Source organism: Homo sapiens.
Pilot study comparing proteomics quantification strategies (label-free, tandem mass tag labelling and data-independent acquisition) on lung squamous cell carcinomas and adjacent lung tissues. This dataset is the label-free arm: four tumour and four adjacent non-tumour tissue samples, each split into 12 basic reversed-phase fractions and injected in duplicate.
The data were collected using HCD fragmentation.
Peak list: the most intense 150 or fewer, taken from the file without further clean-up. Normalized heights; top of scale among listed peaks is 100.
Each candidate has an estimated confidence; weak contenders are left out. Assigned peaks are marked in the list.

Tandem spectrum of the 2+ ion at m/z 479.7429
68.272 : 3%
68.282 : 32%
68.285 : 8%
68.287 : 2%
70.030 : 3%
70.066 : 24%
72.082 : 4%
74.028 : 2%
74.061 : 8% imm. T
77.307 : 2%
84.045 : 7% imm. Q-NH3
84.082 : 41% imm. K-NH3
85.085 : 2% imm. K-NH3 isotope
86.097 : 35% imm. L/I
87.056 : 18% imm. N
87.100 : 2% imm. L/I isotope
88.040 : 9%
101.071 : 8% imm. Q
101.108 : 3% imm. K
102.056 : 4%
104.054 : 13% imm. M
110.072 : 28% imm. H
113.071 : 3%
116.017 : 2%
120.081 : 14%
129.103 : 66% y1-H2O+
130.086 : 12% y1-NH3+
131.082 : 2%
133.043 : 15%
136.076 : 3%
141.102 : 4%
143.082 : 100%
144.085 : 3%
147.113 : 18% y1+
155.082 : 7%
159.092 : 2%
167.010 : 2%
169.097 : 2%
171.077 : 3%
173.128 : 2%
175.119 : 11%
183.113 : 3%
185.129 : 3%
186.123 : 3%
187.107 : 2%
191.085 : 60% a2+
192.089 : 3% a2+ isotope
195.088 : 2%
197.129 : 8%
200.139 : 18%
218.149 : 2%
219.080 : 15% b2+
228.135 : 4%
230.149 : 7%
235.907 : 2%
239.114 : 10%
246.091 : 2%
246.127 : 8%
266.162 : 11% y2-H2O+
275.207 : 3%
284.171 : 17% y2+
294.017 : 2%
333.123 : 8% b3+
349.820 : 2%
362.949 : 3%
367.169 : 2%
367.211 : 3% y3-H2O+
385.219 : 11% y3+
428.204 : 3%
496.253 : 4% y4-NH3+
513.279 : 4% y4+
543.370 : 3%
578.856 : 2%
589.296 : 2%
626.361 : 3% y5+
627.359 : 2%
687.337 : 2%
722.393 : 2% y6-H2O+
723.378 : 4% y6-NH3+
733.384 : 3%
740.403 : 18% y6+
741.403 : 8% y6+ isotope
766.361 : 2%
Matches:
1. SMNIQTHK - firm, 99%
PTMs: none; Molecular formula: C39H67N13O13S; Cleavages seen: 6 of 7; Taxon: Homo sapiens; Observed mass: 957.471 Da